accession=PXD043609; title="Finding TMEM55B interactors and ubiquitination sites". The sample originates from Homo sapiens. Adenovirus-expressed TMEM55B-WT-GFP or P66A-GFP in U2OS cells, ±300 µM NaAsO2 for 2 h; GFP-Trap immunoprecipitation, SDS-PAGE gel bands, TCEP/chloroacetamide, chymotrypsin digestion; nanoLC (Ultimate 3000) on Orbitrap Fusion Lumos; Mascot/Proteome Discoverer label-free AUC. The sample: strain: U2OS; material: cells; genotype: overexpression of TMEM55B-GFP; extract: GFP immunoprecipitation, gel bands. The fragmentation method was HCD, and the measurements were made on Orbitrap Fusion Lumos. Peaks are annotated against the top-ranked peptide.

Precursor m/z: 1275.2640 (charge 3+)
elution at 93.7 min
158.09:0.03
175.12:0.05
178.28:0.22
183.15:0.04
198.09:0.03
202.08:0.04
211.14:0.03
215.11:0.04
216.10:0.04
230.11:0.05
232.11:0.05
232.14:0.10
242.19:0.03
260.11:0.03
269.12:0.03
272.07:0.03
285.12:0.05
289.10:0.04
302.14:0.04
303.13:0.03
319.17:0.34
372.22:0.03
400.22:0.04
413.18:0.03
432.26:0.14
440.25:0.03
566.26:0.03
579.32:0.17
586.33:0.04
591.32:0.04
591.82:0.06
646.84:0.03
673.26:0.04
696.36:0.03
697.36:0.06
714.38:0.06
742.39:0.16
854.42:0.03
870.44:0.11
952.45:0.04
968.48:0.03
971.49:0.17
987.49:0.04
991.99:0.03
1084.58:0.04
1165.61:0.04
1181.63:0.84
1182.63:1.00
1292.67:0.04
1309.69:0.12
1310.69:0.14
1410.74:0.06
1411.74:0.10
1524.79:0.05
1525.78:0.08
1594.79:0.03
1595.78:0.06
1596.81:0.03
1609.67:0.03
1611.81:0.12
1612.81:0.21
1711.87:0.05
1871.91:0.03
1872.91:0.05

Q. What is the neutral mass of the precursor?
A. 3822.770 Da, found by subtracting 1.00728 from the m/z and multiplying the difference by 3.

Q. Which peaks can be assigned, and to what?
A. {"y1-17": 158.09, "y1": 175.12, "internal-PL-28": 183.15, "internal-NT-18": 198.09, "internal-SN": 202.08, "internal-PL": 211.14, "y2-17": 215.11, "internal-NT": 216.10, "b3": 230.11, "internal-C[Carbamidomethyl]V-28": 232.11, "y2": 232.14, "internal-C[Carbamidomethyl]V": 260.11, "b4-18": 269.12, "internal-SNT-18": 285.12, "internal-QC[Carbamidomethyl]": 289.10, "y3-17": 302.14, "internal-SNT": 303.13, "y3": 319.17, "a5": 372.22, "b5": 400.22, "y4": 432.26, "internal-TQPL": 440.25, "y5": 579.32, "y10^2": 591.32, "b8-18": 696.36, "b8": 714.38, "y6": 742.39, "y7": 870.44, "b11-18": 968.48, "y8": 971.49, "y9": 1084.58, "y10": 1181.63, "y10 13C": 1182.63, "y11-17": 1292.67, "y11": 1309.69, "y11 13C": 1310.69, "y12": 1410.74, "y12 13C": 1411.74, "y13": 1524.79, "y13 13C": 1525.78, "y14-17": 1594.79, "y14": 1611.81, "y14 13C": 1612.81}

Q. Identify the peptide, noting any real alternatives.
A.
1. GATGLSNLGNTC[Carbamidomethyl]FMNSSIQC[Carbamidomethyl]VSNTQPLTQYFISGR, firm

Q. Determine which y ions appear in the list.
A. y1, y2, y3, y4, y5, y6, y7, y8, y9, y10, y11, y12, y13 and y14.